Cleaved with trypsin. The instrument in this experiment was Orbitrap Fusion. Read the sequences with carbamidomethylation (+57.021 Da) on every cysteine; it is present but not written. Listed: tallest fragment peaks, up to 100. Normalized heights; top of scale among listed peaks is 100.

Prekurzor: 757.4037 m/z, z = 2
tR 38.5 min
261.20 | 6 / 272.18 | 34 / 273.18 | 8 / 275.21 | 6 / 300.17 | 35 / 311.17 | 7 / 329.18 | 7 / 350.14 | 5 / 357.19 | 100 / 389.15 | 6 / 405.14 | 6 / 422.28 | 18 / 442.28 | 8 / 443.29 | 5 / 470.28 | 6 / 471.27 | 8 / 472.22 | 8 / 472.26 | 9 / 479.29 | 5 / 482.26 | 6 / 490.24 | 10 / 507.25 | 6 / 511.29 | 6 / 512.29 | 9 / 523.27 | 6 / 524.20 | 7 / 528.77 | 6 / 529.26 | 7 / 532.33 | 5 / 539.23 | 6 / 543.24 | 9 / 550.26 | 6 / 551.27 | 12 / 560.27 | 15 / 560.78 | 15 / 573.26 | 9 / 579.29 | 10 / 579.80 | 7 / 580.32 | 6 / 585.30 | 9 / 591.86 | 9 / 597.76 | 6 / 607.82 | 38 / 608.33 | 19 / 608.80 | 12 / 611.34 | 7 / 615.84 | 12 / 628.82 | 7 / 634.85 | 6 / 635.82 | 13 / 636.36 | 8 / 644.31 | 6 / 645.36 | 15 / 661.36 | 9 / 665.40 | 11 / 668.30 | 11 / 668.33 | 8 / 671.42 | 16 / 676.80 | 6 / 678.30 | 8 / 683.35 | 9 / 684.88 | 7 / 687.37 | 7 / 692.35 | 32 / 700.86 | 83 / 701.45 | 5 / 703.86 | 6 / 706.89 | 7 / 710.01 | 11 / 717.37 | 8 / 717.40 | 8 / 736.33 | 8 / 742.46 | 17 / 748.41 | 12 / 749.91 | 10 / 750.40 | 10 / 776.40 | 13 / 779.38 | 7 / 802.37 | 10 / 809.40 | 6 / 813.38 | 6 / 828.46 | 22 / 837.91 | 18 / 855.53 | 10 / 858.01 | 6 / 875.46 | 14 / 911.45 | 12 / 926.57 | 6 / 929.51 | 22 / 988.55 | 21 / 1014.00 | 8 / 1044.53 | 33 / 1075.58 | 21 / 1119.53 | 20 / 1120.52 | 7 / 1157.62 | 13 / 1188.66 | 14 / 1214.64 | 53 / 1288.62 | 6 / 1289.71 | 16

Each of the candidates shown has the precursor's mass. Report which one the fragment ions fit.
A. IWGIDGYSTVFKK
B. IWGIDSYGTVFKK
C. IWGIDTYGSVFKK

C.

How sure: near certain, 99%
Marked peaks:
272.18  a2
275.21  y2
300.17  b2
357.19  b3
422.28  y3
442.28  a4
470.28  b4
472.22  internal WGID
585.30  b5
607.82  y11^2+
665.40  y6
668.33  b6-18
692.35  y12-17^2+
700.86  y12^2+
828.46  y7
929.51  y8
1044.53  y9
1157.62  y10
1214.64  y11